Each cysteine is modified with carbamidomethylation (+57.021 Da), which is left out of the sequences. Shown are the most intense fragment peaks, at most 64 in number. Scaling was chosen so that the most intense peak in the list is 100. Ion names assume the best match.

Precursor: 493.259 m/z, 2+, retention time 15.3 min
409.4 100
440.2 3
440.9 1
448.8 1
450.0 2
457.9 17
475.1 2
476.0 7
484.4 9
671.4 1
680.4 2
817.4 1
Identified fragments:
  409.4 y(7)^2+
  457.9 y(8)^2+
  484.4 precursor-H2O^2+
  476.0 b(5)
Leading candidate: APHGLYAEK
Estimated confidence: 0.99
Formula: C45H68N12O13; Share of listed intensity explained: 91%; Bond coverage: 3 of 8; Neutral mass: 984.503 Da

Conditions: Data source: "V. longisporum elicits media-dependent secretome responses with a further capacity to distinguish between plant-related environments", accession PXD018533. Sample origin: Verticillium longisporum. Experimental condition: strain: Vl43; material: culture supernatant (exoproteome); medium: simulated xylem medium; time: 4 days in test medium after 4 days pre-culture. Proteolysis was carried out with trypsin. Spectra were recorded on LTQ Orbitrap Velos using CID fragmentation. Low-resolution MS/MS; allow 0.5 m/z on fragment masses.